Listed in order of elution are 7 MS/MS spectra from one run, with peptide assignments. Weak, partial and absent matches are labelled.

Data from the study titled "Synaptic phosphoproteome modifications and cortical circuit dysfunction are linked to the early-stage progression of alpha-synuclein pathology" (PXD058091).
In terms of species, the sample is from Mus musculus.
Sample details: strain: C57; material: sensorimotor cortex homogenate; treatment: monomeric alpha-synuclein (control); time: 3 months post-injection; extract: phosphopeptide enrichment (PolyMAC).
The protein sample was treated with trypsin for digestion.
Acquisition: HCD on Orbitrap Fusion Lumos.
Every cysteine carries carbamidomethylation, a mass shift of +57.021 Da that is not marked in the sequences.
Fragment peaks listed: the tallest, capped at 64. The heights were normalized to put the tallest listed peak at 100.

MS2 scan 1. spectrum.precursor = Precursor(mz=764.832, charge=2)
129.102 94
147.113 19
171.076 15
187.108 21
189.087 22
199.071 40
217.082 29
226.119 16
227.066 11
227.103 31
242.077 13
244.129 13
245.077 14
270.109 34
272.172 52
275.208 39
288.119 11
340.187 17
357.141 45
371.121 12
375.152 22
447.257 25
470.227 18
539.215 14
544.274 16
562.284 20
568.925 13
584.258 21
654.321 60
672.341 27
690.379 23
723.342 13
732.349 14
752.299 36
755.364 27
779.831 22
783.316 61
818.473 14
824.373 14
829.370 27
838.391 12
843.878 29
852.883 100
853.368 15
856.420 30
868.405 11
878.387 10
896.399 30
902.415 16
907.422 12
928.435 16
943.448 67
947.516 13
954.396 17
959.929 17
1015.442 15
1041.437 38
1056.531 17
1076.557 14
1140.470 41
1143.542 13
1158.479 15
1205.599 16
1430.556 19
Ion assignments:
272.172: y2 +PR
752.299: y6
954.396: y8 +TT
217.082: b2 +DT
288.119: b3 +A
375.152: b4 +S
654.321: y6-H3PO4
755.364: y7-H3PO4
1056.531: y10-H3PO4
199.071: b2-H2O
270.109: b3-H2O
357.141: b4-H2O
470.227: b5-H2O
189.087: a2
Proposed peptide: DTASLSTTPSES[Phospho]PR
Confidence: 95%
PTMs: phosphorylation on S12; Source protein: Gephyrin (Gphn, Q8BUV3); Precursor neutral mass: 1527.649 Da

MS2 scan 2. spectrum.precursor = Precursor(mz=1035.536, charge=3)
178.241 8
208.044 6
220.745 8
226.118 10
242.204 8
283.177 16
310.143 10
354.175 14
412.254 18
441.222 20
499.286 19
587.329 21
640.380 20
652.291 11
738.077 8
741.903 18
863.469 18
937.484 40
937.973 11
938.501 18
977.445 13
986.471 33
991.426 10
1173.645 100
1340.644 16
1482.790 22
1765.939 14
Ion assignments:
863.469: y8
1173.645: y11 +PGR
587.329: y11++
1482.790: y14 +PPD
741.903: y14++
499.286: b4
1340.644: b12
938.501: y18-NH3++
226.118: internal-PQ
283.177: internal-PGK
354.175: internal-PQQ
Proposed peptide: KQELDSSQAPQQPGKPPDPGRPPQHGLSK
Confidence: 60%
Other candidates: anything else, probability 40%
Precursor neutral mass: 3103.586 Da

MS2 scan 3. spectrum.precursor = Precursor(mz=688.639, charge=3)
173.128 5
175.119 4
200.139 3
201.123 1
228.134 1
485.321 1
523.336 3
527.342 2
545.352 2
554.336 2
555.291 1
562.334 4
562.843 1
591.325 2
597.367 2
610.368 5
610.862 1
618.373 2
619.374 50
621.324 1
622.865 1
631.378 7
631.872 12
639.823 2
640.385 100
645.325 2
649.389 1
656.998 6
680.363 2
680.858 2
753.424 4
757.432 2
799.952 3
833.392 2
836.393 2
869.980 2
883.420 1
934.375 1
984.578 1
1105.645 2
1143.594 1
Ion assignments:
555.291: y5
934.375: y8 +PDS[Phospho]
201.123: b2 +SI
836.393: y8-H3PO4
883.420: y16-H3PO4++
173.128: a2
Proposed peptide: SISEGHPWHVPDS[Phospho]PSHSK
Confidence: 55%
Other candidates: anything else, probability 45%
Precursor neutral mass: 2062.895 Da

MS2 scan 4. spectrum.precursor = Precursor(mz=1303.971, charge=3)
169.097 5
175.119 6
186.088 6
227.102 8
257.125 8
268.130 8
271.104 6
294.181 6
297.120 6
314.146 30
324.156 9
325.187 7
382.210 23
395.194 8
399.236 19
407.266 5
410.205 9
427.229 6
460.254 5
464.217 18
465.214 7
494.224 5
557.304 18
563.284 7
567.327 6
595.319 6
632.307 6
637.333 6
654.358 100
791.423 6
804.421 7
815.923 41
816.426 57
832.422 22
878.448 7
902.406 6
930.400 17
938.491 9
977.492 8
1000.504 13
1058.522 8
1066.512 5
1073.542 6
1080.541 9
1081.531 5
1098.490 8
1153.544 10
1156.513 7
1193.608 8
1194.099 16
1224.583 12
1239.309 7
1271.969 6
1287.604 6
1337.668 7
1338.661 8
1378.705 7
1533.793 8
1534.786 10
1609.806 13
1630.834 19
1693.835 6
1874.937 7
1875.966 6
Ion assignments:
175.119: y1 +R
460.254: y4 +PTS
557.304: y5 +P
654.358: y6 +P
791.423: y7 +H
878.448: y8 +S
1066.512: y10 +GM
1153.544: y11 +S
1224.583: y12 +A
1337.668: y13 +L
1533.793: y15 +PV
1630.834: y16 +P
815.923: y16++
1874.937: y18 +PF
1080.541: y21++ +PST
1193.608: y23++ +PE
1693.835: y33++
257.125: b3 +AGQ
314.146: b4 +G
427.229: b5 +I
595.319: b7 +PA
1156.513: b12
637.333: y6-NH3
297.120: b4-NH3
410.205: b5-NH3
1058.522: b12-H3PO4
399.236: a5
567.327: a7
169.097: internal-PA
186.088: internal-GQ
227.102: internal-PE
294.181: internal-PPV
324.156: internal-PPE
395.194: internal-APPE
407.266: internal-PPVL
563.284: internal-PAPPEA
816.426: y16++ isotope
1338.661: y13 isotope
1534.786: y15 isotope
Proposed peptide: AGQGIPAPPEAS[Phospho]PTAVPEPSTPFPPVLASGMSHPPPTSR
Confidence: 90%
PTMs: phosphorylation on S12; Source protein: UV excision repair protein RAD23 homolog A (Rad23a, P54726); Precursor neutral mass: 3908.891 Da

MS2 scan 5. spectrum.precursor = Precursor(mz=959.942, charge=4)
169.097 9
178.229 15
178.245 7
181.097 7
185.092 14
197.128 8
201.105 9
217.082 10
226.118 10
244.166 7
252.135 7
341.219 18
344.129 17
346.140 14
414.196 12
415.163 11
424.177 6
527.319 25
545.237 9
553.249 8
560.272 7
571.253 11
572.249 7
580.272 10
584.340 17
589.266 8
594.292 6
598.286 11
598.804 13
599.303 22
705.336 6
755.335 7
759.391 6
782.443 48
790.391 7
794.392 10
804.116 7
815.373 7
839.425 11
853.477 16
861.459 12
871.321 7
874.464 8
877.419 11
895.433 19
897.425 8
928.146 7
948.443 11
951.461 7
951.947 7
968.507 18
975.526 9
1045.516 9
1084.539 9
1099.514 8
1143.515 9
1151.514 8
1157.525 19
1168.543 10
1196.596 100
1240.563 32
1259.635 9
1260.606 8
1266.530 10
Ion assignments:
527.319: y5
584.340: y6 +G
782.443: y8 +PT
853.477: y9 +A
968.507: y10 +D
1196.596: y12 +PM
598.804: y12++
871.321: b8
589.266: b6-H3PO4
252.135: internal-PPG
344.129: internal-PMD
414.196: internal-PSTQ
415.163: internal-PMDA
598.286: internal-PSPSTQ
Proposed peptide: TS[Phospho]PSSFPSPSTQPPGPSWTATFDTVPMDAPTGPPVSK
Confidence: 20%
Other candidates: TSPSSFPS[Phospho]PSTQPPGPSWTATFDTVPMDAPTGPPVSK, probability 15%; TSPSS[Phospho]FPSPSTQPPGPSWTATFDTVPMDAPTGPPVSK, probability 10%; TSPS[Phospho]SFPSPSTQPPGPSWTATFDTVPMDAPTGPPVSK, probability 5%; anything else, probability 50%
Precursor neutral mass: 3835.739 Da

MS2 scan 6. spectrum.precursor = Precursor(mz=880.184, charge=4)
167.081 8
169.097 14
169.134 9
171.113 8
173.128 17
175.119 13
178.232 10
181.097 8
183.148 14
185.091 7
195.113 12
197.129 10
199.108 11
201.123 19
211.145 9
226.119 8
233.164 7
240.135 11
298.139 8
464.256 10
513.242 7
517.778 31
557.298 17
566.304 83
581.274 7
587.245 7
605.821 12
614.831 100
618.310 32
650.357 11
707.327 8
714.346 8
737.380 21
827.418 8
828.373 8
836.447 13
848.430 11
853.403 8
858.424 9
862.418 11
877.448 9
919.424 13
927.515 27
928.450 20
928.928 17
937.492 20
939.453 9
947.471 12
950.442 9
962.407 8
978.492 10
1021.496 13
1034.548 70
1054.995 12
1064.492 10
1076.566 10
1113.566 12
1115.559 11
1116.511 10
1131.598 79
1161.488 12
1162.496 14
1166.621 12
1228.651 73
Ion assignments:
175.119: y1 +R
737.380: y7
836.447: y8 +V
937.492: y9 +T
1034.548: y10 +P
517.778: y10++
1131.598: y11 +P
566.304: y11++
1228.651: y12 +P
614.831: y12++
201.123: b2 +IS
557.298: y11-H2O++
605.821: y12-H2O++
919.424: b16-H2O++
1054.995: b19-H2O++
173.128: a2
171.113: internal-PT-CO
181.097: internal-PT-H2O
183.148: internal-PI-CO
195.113: internal-PP
199.108: internal-PT
211.145: internal-PI
Proposed peptide: ISKFS[Phospho]PIEEAKDVESDLASYPPPTVSSSLTSR
Confidence: 80%
Other candidates: anything else, probability 20%
Precursor neutral mass: 3516.707 Da

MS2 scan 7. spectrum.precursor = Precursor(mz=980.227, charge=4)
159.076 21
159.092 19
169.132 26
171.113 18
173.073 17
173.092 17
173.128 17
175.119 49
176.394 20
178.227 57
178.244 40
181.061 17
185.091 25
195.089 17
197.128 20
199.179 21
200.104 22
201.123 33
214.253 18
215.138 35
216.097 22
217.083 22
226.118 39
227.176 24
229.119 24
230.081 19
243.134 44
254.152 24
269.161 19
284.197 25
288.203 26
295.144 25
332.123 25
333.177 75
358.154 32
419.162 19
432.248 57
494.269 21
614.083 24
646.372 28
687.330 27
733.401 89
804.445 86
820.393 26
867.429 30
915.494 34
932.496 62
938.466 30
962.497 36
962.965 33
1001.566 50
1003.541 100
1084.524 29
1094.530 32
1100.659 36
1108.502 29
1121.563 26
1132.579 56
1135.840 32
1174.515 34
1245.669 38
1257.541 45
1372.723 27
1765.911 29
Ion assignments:
333.177: y3 +GEK
432.248: y4 +V
646.372: y6 +TL
733.401: y7 +S
804.445: y8 +A
932.496: y9 +Q
1003.541: y10 +A
1132.579: y11 +E
1245.669: y12 +L
915.494: y9-NH3
332.123: b3-H2O
419.162: b4-H2O
Proposed peptide: DSFSQESS[Phospho]PSSPSDLAKLESTVLSILEAQASTLVGEK
Confidence: 30%
Other candidates: DSFSQESSPSS[Phospho]PSDLAKLESTVLSILEAQASTLVGEK, probability 20%; DSFSQES[Phospho]SPSSPSDLAKLESTVLSILEAQASTLVGEK, probability 10%; DS[Phospho]FSQESSPSSPSDLAKLESTVLSILEAQASTLVGEK, probability 10%; anything else, probability 30%
Precursor neutral mass: 3916.879 Da